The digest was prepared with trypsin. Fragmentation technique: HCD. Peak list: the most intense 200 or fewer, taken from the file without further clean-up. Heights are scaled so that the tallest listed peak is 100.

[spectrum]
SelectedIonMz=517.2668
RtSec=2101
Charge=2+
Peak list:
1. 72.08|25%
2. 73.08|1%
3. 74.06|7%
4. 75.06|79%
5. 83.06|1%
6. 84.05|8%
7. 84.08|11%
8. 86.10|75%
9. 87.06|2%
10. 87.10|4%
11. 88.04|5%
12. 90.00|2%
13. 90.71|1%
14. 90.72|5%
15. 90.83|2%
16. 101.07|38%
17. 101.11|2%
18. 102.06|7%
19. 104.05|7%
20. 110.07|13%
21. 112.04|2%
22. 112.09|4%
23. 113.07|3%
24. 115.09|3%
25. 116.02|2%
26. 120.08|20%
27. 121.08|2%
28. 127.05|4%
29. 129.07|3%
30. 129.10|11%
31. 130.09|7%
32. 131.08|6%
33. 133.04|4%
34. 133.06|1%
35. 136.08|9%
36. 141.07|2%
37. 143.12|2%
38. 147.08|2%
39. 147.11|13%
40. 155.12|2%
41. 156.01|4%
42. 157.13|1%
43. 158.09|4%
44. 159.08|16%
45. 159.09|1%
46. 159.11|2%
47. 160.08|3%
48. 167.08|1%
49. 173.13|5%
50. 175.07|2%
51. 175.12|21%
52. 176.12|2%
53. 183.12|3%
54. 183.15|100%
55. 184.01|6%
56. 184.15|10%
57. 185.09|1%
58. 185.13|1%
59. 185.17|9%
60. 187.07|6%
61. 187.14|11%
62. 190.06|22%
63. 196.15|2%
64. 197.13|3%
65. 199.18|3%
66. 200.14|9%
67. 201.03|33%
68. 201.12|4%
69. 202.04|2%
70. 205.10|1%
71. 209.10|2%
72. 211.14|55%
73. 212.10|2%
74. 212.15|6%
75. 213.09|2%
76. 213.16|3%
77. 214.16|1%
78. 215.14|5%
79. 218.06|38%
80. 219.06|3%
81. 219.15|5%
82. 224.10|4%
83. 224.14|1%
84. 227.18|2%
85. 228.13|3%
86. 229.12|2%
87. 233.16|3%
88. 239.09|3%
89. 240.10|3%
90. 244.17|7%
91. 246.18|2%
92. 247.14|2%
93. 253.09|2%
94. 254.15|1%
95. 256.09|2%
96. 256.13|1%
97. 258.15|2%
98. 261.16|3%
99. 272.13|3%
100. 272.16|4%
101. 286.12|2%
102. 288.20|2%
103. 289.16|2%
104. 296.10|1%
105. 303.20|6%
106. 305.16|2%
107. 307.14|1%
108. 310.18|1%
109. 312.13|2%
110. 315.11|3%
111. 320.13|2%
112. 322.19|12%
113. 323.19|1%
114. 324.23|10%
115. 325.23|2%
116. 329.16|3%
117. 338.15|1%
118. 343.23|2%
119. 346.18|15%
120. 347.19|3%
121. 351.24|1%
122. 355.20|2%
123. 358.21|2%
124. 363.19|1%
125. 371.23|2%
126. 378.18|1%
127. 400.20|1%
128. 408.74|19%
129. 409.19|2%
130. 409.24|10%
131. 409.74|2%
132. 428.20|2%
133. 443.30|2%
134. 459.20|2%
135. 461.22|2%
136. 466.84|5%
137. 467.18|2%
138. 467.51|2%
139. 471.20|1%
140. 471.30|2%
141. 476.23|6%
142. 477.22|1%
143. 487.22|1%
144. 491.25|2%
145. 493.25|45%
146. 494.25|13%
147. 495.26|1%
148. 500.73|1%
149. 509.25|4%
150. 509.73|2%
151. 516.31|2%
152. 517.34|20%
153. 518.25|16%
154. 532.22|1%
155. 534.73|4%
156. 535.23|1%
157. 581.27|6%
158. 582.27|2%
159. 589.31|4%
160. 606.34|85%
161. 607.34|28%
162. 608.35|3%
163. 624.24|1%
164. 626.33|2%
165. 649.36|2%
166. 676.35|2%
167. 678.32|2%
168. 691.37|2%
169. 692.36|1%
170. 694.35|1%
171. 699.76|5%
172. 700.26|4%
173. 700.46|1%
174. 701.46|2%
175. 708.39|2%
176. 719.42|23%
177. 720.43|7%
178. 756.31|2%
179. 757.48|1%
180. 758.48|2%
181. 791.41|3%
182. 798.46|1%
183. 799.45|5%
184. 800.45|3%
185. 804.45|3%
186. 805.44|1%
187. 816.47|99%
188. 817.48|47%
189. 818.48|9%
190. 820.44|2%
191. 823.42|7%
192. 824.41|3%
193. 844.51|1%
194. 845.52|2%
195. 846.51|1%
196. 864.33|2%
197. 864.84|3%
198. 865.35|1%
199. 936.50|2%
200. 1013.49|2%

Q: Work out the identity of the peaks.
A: 175.12 [y1]; 289.16 [y2]; 346.18 [y3]; 493.25 [y4]; 606.34 [y5]; 719.42 [y6]; 816.47 [y7]; 408.74 [y7++]; 218.06 [b2]; 315.11 [b3]; 428.20 [b4]; 158.09 [y1-NH3]; 272.13 [y2-NH3]; 329.16 [y3-NH3]; 476.23 [y4-NH3]; 589.31 [y5-NH3]; 799.45 [y7-NH3]; 190.06 [a2]; 400.20 [a4]; 183.15 [int(PI-CO)]; 199.18 [int(II-CO)]; 205.10 [int(FG)]; 211.14 [int(PI)]; 227.18 [int(II)]; 233.16 [int(IF-CO)]; 261.16 [int(IF)]; 324.23 [int(PII)]; 471.30 [int(PIIF)]; 86.10 [imm(L/I)]; 87.06 [imm(N)]; 112.09 [imm(R-NH3)]; 120.08 [imm(F)]; 133.04 [imm(C(cam))]; 87.10 [imm(L/I) isotope]; 121.08 [imm(F) isotope]; 176.12 [y1 isotope]; 184.15 [int(PI-CO) isotope]; 212.15 [int(PI) isotope]; 219.06 [b2 isotope]; 325.23 [int(PII) isotope]; 347.19 [y3 isotope]; 409.24 [y7++ isotope]; 409.74 [y7++ 2nd isotope]; 494.25 [y4 isotope]; 607.34 [y5 isotope]; 608.35 [y5 2nd isotope]; 720.43 [y6 isotope]; 800.45 [y7-NH3 isotope]; 817.48 [y7 isotope]; 818.48 [y7 2nd isotope]

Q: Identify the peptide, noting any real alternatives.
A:
1. GC(cam)PIIFGNR (confidence 0.99)

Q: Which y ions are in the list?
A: y1, y2, y3, y4, y5, y6 and y7.

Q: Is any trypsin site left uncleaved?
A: Zero missed sites.

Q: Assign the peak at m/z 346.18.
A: The peak at m/z 346.18 is assigned to y3, which represents the last 3 residues (GNR), charge 1+.

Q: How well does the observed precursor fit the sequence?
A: theoretical_mz=517.2660; error=+1.5 ppm.